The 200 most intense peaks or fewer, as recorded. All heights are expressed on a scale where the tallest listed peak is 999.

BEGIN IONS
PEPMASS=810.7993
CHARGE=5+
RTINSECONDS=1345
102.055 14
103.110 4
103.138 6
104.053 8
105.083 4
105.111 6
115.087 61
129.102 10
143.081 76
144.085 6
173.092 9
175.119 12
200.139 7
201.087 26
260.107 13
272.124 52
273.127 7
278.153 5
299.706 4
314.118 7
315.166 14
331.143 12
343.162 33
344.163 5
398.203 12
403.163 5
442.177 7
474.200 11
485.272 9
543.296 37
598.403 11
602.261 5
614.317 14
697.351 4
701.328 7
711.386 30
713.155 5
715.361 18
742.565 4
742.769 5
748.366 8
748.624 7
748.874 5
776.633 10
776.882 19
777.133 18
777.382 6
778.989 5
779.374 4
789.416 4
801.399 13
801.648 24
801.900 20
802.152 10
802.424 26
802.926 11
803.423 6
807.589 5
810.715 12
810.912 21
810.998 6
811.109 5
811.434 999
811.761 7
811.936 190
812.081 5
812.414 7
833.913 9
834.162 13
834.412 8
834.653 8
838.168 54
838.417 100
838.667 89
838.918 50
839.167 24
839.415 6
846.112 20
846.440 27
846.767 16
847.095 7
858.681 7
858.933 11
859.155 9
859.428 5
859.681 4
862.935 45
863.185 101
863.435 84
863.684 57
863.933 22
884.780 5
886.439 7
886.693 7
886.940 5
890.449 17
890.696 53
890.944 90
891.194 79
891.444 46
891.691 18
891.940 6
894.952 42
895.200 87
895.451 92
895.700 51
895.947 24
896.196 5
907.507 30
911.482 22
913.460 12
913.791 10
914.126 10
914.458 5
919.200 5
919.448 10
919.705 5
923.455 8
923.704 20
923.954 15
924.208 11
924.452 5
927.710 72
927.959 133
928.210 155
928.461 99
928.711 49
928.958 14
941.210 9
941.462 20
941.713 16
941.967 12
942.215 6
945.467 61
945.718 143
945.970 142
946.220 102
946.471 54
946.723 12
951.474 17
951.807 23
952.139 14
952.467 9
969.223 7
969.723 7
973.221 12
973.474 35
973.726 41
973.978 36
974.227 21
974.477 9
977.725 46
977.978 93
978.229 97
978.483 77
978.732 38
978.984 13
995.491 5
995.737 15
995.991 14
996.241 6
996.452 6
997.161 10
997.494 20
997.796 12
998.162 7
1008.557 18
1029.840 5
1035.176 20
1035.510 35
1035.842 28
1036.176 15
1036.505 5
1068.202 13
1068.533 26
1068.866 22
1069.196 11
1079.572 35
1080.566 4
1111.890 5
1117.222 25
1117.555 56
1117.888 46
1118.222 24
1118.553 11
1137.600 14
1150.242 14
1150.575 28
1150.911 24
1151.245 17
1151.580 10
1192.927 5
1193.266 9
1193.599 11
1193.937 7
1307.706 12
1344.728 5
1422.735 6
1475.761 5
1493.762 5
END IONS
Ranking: {"AAEAMQVFVNHNSDQGPNGHGYRREESVEIEPVVKR": "fairly high, 90%"}
Mods: none; Chemical formula: C172H269N55O57S; Monoisotopic mass: 4048.9562 Da; Precursor mass error: +1.0 ppm; Bond coverage: 14 of 35; From protein: Hyalurononglucosaminidase (Amuc_0052, B2ULA9); Location: 415-450; Taxon: Akkermansia muciniphila; Order not shown by the fragments: S13-D14, Q15-E31, P32-K35
Labelled peaks:
102.06: imm(E)
104.05: imm(M)
115.09: a2
143.08: b2
144.09: b2 iso1
175.12: y1
200.14: y5^3
272.12: b3
273.13: b3 iso1
299.71: y5^2
343.16: b4
344.16: b4 iso1
474.20: b5
598.40: y5
602.26: b6
701.33: b7
846.11: y22^3
846.44: y22^3 iso1
913.46: y24^3
913.79: y24^3 iso1
914.13: y24^3 iso2
914.46: y24^3 iso3
951.47: y25^3
951.81: y25^3 iso1
952.14: y25^3 iso2
952.47: y25^3 iso3
997.16: y26^3
997.49: y26^3 iso1
1035.18: y27^3
1035.51: y27^3 iso1
1035.84: y27^3 iso2
1036.18: y27^3 iso3
1068.20: y28^3
1068.53: y28^3 iso1
1068.87: y28^3 iso2
1069.20: y28^3 iso3
1117.22: y29^3
1117.56: y29^3 iso1
1117.89: y29^3 iso2
1118.22: y29^3 iso3
1150.24: y30^3
1150.58: y30^3 iso1
1150.91: y30^3 iso2
1151.25: y30^3 iso3
1192.93: y31^3
1193.27: y31^3 iso1
1193.60: y31^3 iso2
1193.94: y31^3 iso3
Probably co-isolated: KADGLETPVPAPPAMK, 2+, precursor 811.43. Ions: y2 278.15, b3 315.17, b5 485.27, y5 543.30, b6 614.32, y7 711.39, b7 715.36, b8 812.41, y9 907.51, b9 911.48, y10 1008.56, b11 1079.57, y11 1137.60, y13 1307.71, y14 1422.74, b15 1475.76, y15 1493.76

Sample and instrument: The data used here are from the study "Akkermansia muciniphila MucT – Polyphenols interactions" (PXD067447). The sample derives from Akkermansia muciniphila ATCC BAA-835. Recorded for this sample: strain: MucT (ATCC BAA-835); material: cells; medium: basal medium; treatment: vehicle control; time: 12 h. Proteins were proteolysed with trypsin. Fragmentation: HCD; instrument: Orbitrap Exploris 480.